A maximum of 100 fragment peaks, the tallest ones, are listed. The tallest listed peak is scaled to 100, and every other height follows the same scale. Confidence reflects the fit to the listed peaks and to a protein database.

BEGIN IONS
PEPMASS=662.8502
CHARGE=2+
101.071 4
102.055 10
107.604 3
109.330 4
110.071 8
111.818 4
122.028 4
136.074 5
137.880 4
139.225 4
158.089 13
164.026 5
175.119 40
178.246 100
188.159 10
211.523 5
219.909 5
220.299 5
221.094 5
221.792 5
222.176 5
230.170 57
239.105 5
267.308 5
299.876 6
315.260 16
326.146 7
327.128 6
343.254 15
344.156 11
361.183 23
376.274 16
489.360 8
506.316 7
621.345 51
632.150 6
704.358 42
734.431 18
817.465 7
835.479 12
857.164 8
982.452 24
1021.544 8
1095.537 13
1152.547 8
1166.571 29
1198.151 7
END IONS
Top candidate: [TMT6plex]-LYDITEGER (99%)
Chemical formula: C55[13C]4H94N13[15N]O20
Calculated monoisotopic mass: 1323.6873 Da
Error: -1.1 ppm
Cleavages seen: 8 of 8
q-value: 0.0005
Protein match: Thiamine pyrophosphokinase 1 (TPK1, Q9H3S4)
Residues: 52-60
Taxon: Homo sapiens
Stretches of unproven order: none
Assigned peaks:
102.055 imm. E
136.074 imm. Y
175.119 y1
230.170 cleaved tag
315.260 a1
343.254 b1
344.156 y3-NH3
361.183 y3
506.316 b2
621.345 b3
704.358 y6
734.431 b4
817.465 b5-H2O
835.479 b5
982.452 y8
1021.544 b7

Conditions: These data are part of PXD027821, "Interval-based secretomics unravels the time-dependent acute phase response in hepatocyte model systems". The sample analysed here came from Homo sapiens. Sample conditions: material: secretome (cell culture supernatant). Enzymatic digestion was performed using trypsin. MS/MS acquired on Q Exactive.